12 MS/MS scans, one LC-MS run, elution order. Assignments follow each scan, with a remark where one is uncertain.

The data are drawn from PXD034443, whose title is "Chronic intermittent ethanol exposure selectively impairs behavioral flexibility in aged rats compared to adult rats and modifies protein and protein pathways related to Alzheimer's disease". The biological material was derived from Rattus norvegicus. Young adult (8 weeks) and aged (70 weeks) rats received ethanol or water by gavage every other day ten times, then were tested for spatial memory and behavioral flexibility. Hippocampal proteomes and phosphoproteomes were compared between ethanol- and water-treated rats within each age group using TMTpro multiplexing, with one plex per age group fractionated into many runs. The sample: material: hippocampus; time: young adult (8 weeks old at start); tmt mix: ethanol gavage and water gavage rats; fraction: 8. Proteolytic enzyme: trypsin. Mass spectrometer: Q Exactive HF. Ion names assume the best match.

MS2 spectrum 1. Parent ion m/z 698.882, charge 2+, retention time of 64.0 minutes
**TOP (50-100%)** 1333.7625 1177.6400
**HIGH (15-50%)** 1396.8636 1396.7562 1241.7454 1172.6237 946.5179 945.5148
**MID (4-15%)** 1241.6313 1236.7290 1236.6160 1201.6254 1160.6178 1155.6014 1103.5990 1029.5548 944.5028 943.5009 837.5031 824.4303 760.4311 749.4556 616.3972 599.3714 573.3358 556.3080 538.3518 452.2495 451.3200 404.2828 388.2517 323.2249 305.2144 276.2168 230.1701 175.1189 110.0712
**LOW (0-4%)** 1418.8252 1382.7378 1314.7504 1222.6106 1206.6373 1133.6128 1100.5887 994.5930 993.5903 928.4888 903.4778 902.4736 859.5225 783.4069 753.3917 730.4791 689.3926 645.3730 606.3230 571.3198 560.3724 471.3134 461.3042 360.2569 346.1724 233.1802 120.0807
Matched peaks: y1 +R at 175.1189 | y5 at 573.3358 | y9 at 945.5148 | b1 +[TMTpro]-M[Oxidation] at 452.2495 | b3 +PG at 606.3230 | b4 +F at 753.3917 | b5 +A at 824.4303 | y3-NH3 at 346.1724 | y5-NH3 at 556.3080 | y9-NH3 at 928.4888 | b4-CH4SO at 689.3926 | b5-CH4SO at 760.4311 | b6-H2O at 903.4778 | p at 1396.7562 | Imm-F at 120.0807 | tag ion at 305.2144
Proposed peptide: [TMTpro]-M[Oxidation]PGFAPLTSR
Probability: 0.75

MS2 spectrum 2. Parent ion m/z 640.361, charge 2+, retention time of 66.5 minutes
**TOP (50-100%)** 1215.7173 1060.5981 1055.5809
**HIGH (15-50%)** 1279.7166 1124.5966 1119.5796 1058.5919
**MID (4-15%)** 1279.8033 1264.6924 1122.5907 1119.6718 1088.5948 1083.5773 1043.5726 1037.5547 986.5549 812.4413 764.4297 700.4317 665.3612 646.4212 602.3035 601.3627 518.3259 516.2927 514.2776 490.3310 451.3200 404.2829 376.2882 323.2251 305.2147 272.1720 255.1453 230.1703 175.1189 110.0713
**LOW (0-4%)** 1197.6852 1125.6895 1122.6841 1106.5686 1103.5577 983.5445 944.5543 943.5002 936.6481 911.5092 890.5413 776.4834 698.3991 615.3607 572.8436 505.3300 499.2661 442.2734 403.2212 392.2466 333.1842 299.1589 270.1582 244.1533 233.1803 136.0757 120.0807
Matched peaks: y1 +R at 175.1189 | y2 +P at 272.1720 | y4 +PF at 516.2927 | y5 +V at 615.3607 | b1 +[TMTpro]-V at 404.2829 | b2 +N at 518.3259 | b3 +M[Oxidation] at 665.3612 | b4 +V at 764.4297 | y2-NH3 at 255.1453 | y4-NH3 at 499.2661 | y6-CH4SO at 698.3991 | y7-CH4SO at 812.4413 | b3-CH4SO at 601.3627 | b4-CH4SO at 700.4317 | b6-CH4SO at 944.5543 | a1 at 376.2882 | a2 at 490.3310 | p at 1279.7166 | Imm-F at 120.0807 | tag ion at 305.2147
Proposed peptide: [TMTpro]-VNM[Oxidation]VPFPR
Probability: 0.85
Modifications: a TMTpro tag on the N-terminus and oxidation on M3 | Cleavages seen: 6 of 7

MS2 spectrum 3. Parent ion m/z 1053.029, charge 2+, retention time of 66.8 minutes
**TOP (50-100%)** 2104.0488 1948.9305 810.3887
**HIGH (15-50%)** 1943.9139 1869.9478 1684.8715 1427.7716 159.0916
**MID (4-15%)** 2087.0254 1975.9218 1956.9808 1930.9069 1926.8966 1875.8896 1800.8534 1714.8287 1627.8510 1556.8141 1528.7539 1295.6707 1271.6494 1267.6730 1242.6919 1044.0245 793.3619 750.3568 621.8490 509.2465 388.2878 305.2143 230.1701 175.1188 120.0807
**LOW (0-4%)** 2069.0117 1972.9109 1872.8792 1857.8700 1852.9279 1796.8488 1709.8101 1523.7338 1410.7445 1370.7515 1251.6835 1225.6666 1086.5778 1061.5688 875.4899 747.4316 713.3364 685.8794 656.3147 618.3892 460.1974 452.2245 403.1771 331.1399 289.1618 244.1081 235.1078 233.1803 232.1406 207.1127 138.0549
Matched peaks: y1 +R at 175.1188 | y2 +G at 232.1406 | y3 +G at 289.1618 | y4 +Y at 452.2245 | y5 +G at 509.2465 | y6 +F at 656.3147 | y7 +G at 713.3364 | y8 +P at 810.3887 | y9 +K[TMTpro] at 1242.6919 | y9++ at 621.8490 | y10 +Q at 1370.7515 | y10++ at 685.8794 | y11 +G at 1427.7716 | y12 +E at 1556.8141 | y13 +A at 1627.8510 | y14 +G at 1684.8715 | b2 +FS at 235.1078 | b9 at 1295.6707 | y8-NH3 at 793.3619 | y9-NH3 at 1225.6666 | y11-NH3 at 1410.7445 | y15-H2O at 1852.9279 | b3-H2O at 403.1771 | b4-H2O at 460.1974 | a2 at 207.1127 | a9 at 1267.6730 | p-H2O++ at 1044.0245 | internal-WG at 244.1081 | internal-SWG at 331.1399 | internal-GQK[TMTpro] at 618.3892 | internal-EGQK[TMTpro] at 747.4316 | Imm-F at 120.0807 | Imm-W at 159.0916 | tag ion at 305.2143
Proposed peptide: FSWGAEGQK[TMTpro]PGFGYGGR
Probability: 0.99
Modifications: a TMTpro tag on K9 | Cleavages seen: 15 of 16 | Protein: Myelin basic protein (Mbp, P02688)

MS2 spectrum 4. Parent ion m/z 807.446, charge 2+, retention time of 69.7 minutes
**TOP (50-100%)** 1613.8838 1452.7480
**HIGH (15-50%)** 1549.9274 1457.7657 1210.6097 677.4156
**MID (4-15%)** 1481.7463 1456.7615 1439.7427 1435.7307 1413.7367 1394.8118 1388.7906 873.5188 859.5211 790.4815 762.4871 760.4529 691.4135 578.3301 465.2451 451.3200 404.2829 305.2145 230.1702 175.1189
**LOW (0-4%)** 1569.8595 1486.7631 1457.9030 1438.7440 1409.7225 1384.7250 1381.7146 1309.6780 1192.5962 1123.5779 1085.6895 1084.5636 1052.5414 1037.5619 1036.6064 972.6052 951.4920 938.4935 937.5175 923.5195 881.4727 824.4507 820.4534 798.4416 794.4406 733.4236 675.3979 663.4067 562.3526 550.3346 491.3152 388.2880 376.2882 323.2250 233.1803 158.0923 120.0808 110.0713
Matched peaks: y1 +R at 175.1189 | y7 at 733.4236 | y8 +S at 820.4534 | y9 +M at 951.4920 | y10 +T at 1052.5414 | y11 +A at 1123.5779 | y12 +S at 1210.6097 | b1 +[TMTpro]-V at 404.2829 | b2 +S at 491.3152 | b3 +A at 562.3526 | b4 +T at 663.4067 | b5 +M at 794.4406 | b6 +S at 881.4727 | b7 +G at 938.4935 | b8 +V at 1037.5619 | y1-NH3 at 158.0923 | y12-H2O at 1192.5962 | a1 at 376.2882 | p-H2O++ at 798.4416 | p at 1613.8838 | tag ion at 305.2145
Proposed peptide: [TMTpro]-VSATMSGVTTSLR
Probability: 0.90
Modifications: a TMTpro tag on the N-terminus | Cleavages seen: 9 of 12

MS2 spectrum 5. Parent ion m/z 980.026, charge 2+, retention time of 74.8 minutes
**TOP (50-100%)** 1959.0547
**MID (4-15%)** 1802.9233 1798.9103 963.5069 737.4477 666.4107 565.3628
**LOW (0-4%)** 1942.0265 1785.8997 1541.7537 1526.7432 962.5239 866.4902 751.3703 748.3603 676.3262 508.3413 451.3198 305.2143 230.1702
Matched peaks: y1 +K[TMTpro] at 451.3198 | y2 +G at 508.3413 | y3 +G at 565.3628 | y4 +T at 666.4107 | y5 +A at 737.4477 | y11 at 1541.7537 | p at 1959.0547 | tag ion at 305.2143
Proposed peptide: [TMTpro]-INVYYNEATGGK[TMTpro] and a sodium ion in place of a proton (+21.982 Da), position not fixed by the fragments
Probability: 0.40

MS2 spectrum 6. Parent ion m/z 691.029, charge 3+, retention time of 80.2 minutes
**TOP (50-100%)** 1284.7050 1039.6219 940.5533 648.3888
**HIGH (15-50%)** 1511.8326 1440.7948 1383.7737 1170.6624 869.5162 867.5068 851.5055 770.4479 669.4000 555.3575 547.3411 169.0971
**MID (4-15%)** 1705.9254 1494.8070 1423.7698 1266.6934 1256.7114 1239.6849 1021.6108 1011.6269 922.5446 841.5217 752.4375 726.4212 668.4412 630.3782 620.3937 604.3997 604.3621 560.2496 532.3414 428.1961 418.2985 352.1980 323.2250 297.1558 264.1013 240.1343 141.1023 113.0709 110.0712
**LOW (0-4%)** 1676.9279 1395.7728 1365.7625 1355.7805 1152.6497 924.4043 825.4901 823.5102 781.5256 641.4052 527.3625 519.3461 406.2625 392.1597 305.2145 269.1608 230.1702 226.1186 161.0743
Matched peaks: y2 +MN at 264.1013 | y4 +AG at 392.1597 | y6 +PA at 560.2496 | b3 +[TMTpro]-GGL at 532.3414 | b4 +H at 669.4000 | b5 +T at 770.4479 | b6 +V at 869.5162 | b7 +A at 940.5533 | b8 +V at 1039.6219 | b9 +M at 1170.6624 | b10 +N at 1284.7050 | b11 +V at 1383.7737 | b12 +G at 1440.7948 | b13 +A at 1511.8326 | b5-H2O at 752.4375 | b6-H2O at 851.5055 | b7-H2O at 922.5446 | b8-H2O at 1021.6108 | b9-H2O at 1152.6497 | b10-H2O at 1266.6934 | b11-H2O at 1365.7625 | b12-NH3 at 1423.7698 | b13-NH3 at 1494.8070 | a4 at 641.4052 | a6 at 841.5217 | a8 at 1011.6269 | a10 at 1256.7114 | a11 at 1355.7805 | internal-AP-CO at 141.1023 | internal-AP at 169.0971 | internal-GAP at 226.1186 | internal-APA at 240.1343 | internal-GAPA at 297.1558 | internal-LHT at 352.1980 | internal-PAAGM at 428.1961 | Imm-H at 110.0712 | tag ion at 305.2145
Proposed peptide: [TMTpro]-GGLHTVAVMNVGAPAAGMN
Probability: 0.99
Modifications: a TMTpro tag on the N-terminus | Cleavages seen: 13 of 18

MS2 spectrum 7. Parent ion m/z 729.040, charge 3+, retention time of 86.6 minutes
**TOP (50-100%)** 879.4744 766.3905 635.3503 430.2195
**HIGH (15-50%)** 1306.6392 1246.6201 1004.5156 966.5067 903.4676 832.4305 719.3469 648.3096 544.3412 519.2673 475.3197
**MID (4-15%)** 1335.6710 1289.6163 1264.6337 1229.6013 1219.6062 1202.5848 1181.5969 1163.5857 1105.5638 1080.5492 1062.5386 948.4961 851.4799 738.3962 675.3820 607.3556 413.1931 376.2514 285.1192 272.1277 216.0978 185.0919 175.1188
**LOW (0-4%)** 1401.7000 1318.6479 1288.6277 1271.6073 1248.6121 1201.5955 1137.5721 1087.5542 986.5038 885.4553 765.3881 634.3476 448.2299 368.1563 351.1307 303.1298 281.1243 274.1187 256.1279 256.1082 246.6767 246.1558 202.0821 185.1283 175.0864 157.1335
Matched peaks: y1 +R at 175.1188 | y2 +A at 246.1558 | y3 +W[Oxidation] at 448.2299 | y4 +A at 519.2673 | y5 +E at 648.3096 | y6 +A at 719.3469 | y7 +I at 832.4305 | y8 +A at 903.4676 | y9 +T at 1004.5156 | y10 +T at 1105.5638 | y11 +N at 1219.6062 | y12 +S at 1306.6392 | b1 +[TMTpro]-A at 376.2514 | b2 +V at 475.3197 | b3 +C[Carbamidomethyl] at 635.3503 | b4 +M at 766.3905 | b5 +L at 879.4744 | b6 +S at 966.5067 | b7 +N at 1080.5492 | b8 +T at 1181.5969 | y3-H2O at 430.2195 | y8-H2O at 885.4553 | y9-H2O at 986.5038 | y10-H2O at 1087.5542 | y11-H2O at 1201.5955 | y11-NH3 at 1202.5848 | y12-H2O at 1288.6277 | y12-NH3 at 1289.6163 | y13-H2O at 1401.7000 | b6-H2O at 948.4961 | b7-H2O at 1062.5386 | b8-H2O at 1163.5857 | b9-H2O at 1264.6337 | b10-H2O at 1335.6710 | a3 at 607.3556 | a4 at 738.3962 | a5 at 851.4799 | internal-AI-CO at 157.1335 | internal-AI at 185.1283 | internal-SN at 202.0821 | internal-NT at 216.0978 | internal-AW[Oxidation] at 274.1187 | internal-SNT-H2O at 285.1192 | internal-SNT at 303.1298
Proposed peptide: [TMTpro]-AVC[Carbamidomethyl]MLSNTTAIAEAW[Oxidation]AR
Probability: 0.90
Modifications: a TMTpro tag on the N-terminus, carbamidomethylation on C3 and oxidation on W15 | Cleavages seen: 16 of 16

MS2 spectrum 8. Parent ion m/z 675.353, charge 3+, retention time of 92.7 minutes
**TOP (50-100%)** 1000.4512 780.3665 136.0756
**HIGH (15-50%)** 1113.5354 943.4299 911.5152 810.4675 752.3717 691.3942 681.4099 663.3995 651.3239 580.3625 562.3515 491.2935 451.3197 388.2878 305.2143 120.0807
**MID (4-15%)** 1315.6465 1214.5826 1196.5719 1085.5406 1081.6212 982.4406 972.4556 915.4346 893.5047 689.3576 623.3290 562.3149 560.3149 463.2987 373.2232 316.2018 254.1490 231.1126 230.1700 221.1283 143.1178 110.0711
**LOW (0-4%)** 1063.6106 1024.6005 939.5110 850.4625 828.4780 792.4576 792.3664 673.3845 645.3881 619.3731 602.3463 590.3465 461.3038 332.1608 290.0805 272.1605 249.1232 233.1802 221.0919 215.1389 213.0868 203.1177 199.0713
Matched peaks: y1 +K[TMTpro] at 451.3197 | y2 +E at 580.3625 | y3 +T[Dehydrated] at 663.3995 | y4 +F at 810.4675 | y5 +T at 911.5152 | y6 +L at 1024.6005 | y7 +G at 1081.6212 | b1 +[TMTpro]-W at 491.2935 | b2 +C[Carbamidomethyl] at 651.3239 | b3 +E at 780.3665 | b4 +Y at 943.4299 | b5 +G at 1000.4512 | b6 +L at 1113.5354 | b7 +T at 1214.5826 | y2-H2O at 562.3515 | y3-H2O at 645.3881 | y4-H2O at 792.4576 | y5-H2O at 893.5047 | y7-H2O at 1063.6106 | b5-H2O at 982.4406 | b7-H2O at 1196.5719 | a1 at 463.2987 | a2 at 623.3290 | a3 at 752.3717 | a4 at 915.4346 | a5 at 972.4556 | a6 at 1085.5406 | internal-FT[Dehydrated]-CO at 203.1177 | internal-T[Dehydrated]E at 213.0868 | internal-LT at 215.1389 | internal-YG at 221.0919 | internal-TF-CO at 221.1283 | internal-FT[Dehydrated] at 231.1126 | internal-TF at 249.1232 | internal-GLT-H2O at 254.1490 | internal-GLT at 272.1605 | internal-C[Carbamidomethyl]E at 290.0805 | internal-TFT[Dehydrated] at 332.1608 | Imm-F at 120.0807 | Imm-Y at 136.0756 | tag ion at 305.2143
Proposed peptide: [TMTpro]-WC[Carbamidomethyl]EYGLTFT[Dehydrated]EK[TMTpro]
Probability: 0.85
Modifications: a TMTpro tag on the N-terminus, carbamidomethylation on C2, dehydration on T9 and a TMTpro tag on K11 | Cleavages seen: 10 of 10 | Protein: Non-selective voltage-gated ion channel VDAC2 (Vdac2, P81155)

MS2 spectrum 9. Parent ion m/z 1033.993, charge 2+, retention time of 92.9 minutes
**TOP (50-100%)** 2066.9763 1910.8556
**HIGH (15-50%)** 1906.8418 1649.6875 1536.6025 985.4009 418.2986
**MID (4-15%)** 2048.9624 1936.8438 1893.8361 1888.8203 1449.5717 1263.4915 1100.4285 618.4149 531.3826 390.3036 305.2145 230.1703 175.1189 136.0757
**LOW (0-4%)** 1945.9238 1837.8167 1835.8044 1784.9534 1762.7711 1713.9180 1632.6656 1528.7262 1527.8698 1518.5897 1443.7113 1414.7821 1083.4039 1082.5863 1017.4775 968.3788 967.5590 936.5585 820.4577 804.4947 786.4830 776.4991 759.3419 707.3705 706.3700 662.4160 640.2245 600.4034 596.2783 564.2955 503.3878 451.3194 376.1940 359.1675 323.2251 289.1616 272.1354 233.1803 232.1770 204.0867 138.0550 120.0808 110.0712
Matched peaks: y1 +R at 175.1189 | y2 +N at 289.1616 | y3 +S at 376.1940 | y5 +GY at 596.2783 | y6 +Y at 759.3419 | y8 +N[Ammonia-loss]E at 985.4009 | y9 +D at 1100.4285 | y10 +Y at 1263.4915 | y11 +W at 1449.5717 | y12 +S at 1536.6025 | y13 +I at 1649.6875 | b1 +[TMTpro]-L at 418.2986 | b2 +I at 531.3826 | b3 +S at 618.4149 | b4 +W at 804.4947 | b5 +Y at 967.5590 | b6 +D at 1082.5863 | b10 at 1528.7262 | y2-NH3 at 272.1354 | y3-NH3 at 359.1675 | y8-NH3 at 968.3788 | y9-NH3 at 1083.4039 | y12-H2O at 1518.5897 | y13-NH3 at 1632.6656 | b3-H2O at 600.4034 | b4-H2O at 786.4830 | a1 at 390.3036 | a2 at 503.3878 | a4 at 776.4991 | p at 2066.9763 | Imm-Y at 136.0757 | tag ion at 305.2145
Proposed peptide: [TMTpro]-LISWYDN[Ammonia-loss]EYGYSNR
Probability: 0.75

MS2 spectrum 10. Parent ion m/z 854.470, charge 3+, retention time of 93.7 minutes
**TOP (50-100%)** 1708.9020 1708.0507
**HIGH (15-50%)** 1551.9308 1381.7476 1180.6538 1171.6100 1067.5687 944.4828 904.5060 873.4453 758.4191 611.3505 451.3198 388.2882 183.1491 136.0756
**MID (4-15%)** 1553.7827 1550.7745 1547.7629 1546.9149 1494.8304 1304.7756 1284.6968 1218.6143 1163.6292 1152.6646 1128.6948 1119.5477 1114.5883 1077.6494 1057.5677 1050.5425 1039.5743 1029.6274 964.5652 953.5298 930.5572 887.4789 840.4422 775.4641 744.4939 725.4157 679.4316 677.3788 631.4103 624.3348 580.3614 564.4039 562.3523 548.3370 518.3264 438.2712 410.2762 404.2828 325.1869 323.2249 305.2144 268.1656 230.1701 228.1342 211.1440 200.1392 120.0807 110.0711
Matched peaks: y1 +K[TMTpro] at 451.3198 | y2 +C[Carbamidomethyl] at 611.3505 | y3 +F at 758.4191 | y4 +D at 873.4453 | y5 +A at 944.4828 | y6 +L at 1057.5677 | y7 +G at 1114.5883 | y8 +G at 1171.6100 | y9 +I at 1284.6968 | y10 +P at 1381.7476 | y11 +L at 1494.8304 | b2 +NL at 228.1342 | b4 +DK[TMTpro] at 775.4641 | b5 +E at 904.5060 | b6 +Y at 1067.5687 | b7 +L at 1180.6538 | b5-NH3 at 887.4789 | b6-NH3 at 1050.5425 | b7-NH3 at 1163.6292 | a2 at 200.1392 | a6 at 1039.5743 | a7 at 1152.6646 | internal-LP-CO at 183.1491 | internal-LP at 211.1440 | internal-PIG at 268.1656 | internal-PIGG at 325.1869 | internal-PIGGL at 438.2712 | internal-DK[TMTpro] at 548.3370 | internal-K[TMTpro]E at 562.3523 | internal-DK[TMTpro]E at 677.3788 | internal-K[TMTpro]EY at 725.4157 | internal-DK[TMTpro]EY at 840.4422 | Imm-F at 120.0807 | Imm-Y at 136.0756 | tag ion at 305.2144
Proposed peptide: NLDK[TMTpro]EYLPIGGLADFC[Carbamidomethyl]K[TMTpro]
Probability: 0.99
Modifications: a TMTpro tag on K4, carbamidomethylation on C16 and a TMTpro tag on K17 | Cleavages seen: 14 of 16

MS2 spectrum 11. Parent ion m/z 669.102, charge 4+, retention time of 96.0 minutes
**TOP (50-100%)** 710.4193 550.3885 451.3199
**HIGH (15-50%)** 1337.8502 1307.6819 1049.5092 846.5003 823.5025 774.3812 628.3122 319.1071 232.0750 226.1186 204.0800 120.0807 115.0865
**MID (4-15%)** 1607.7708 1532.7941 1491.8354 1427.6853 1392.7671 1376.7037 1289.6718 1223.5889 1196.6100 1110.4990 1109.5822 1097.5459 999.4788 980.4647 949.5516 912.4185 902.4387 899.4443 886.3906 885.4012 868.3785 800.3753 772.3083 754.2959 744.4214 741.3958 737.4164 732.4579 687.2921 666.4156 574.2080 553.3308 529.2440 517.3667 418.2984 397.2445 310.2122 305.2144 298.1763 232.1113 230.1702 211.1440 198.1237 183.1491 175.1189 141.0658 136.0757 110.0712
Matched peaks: y1 +K[TMTpro] at 451.3199 | y2 +V at 550.3885 | y3 +C[Carbamidomethyl] at 710.4193 | y4 +I at 823.5025 | b2 +C[Carbamidomethyl]A at 232.0750 | b3 +S at 319.1071 | b5 +PL at 529.2440 | b6 +V at 628.3122 | b7 +L at 741.3958 | b12 at 1427.6853 | b14-H2O at 1607.7708 | a2 at 204.0800 | internal-PL-CO at 183.1491 | internal-PQ-CO at 198.1237 | internal-PL at 211.1440 | internal-PQ at 226.1186 | internal-SPL at 298.1763 | internal-PLV at 310.2122 | internal-SPLV at 397.2445 | internal-EFHC[Carbamidomethyl] at 574.2080 | Imm-H at 110.0712 | Imm-F at 120.0807 | tag ion at 305.2144
Proposed peptide: C[Carbamidomethyl]ASPLVLLEFHC[Carbamidomethyl]PTPQIC[Carbamidomethyl]VK[TMTpro]
Probability: 0.99
Modifications: carbamidomethylation on C1, carbamidomethylation on C12, carbamidomethylation on C18 and a TMTpro tag on K20 | Cleavages seen: 10 of 19 | Protein: Choline transporter-like protein 2 (Slc44a2, B4F795)

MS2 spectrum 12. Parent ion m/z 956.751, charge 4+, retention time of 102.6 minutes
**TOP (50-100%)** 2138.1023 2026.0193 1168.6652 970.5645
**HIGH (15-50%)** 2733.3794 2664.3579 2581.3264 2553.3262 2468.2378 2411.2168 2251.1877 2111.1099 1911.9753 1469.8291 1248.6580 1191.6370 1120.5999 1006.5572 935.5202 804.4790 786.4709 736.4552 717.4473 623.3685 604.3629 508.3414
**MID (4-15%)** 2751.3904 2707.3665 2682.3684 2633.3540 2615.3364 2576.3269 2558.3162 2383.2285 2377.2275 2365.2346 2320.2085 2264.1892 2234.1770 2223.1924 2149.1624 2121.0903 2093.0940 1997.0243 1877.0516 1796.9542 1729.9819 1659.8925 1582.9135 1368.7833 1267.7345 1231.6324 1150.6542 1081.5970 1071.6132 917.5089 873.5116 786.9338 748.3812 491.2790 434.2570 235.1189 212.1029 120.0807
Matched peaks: y2 +GK[TMTpro] at 508.3414 | y3 +D at 623.3685 | y4 +L at 736.4552 | y5 +H at 873.5116 | y6 +P at 970.5645 | y7 +T at 1071.6132 | y8 +P at 1168.6652 | y9 +V at 1267.7345 | y10 +T at 1368.7833 | y11 +T at 1469.8291 | y12 +I at 1582.9135 | y13 +F at 1729.9819 | y14 +F at 1877.0516 | y17 +GSQ at 2149.1624 | y18 +N[Deamidated] at 2264.1892 | y19 +T at 2365.2346 | y21 +PN at 2576.3269 | y22 +G at 2633.3540 | b1 +[TMTpro]-E at 434.2570 | b2 +G at 491.2790 | b3 +L at 604.3629 | b4 +L at 717.4473 | b5 +S at 804.4790 | b6 +M at 935.5202 | b7 +A at 1006.5572 | b8 +N at 1120.5999 | b9 +A at 1191.6370 | b10 +G at 1248.6580 | y8-H2O at 1150.6542 | y21-H2O at 2558.3162 | y22-H2O at 2615.3364 | b5-H2O at 786.4709 | b6-H2O at 917.5089 | b10-NH3 at 1231.6324 | internal-PN at 212.1029 | internal-PH at 235.1189 | Imm-F at 120.0807
Proposed peptide: [TMTpro]-EGLLSMANAGPNTN[Deamidated]GSQFFITTVPTPHLDGK[TMTpro]
Probability: 0.85
Alternative assignments: [TMTpro]-EGLLSMANAGPN[Deamidated]TNGSQFFITTVPTPHLDGK[TMTpro] 0.05
The doubt is over which residue is modified.
Modifications: a TMTpro tag on the N-terminus, deamidation on N14 and a TMTpro tag on K31 | Cleavages seen: 26 of 30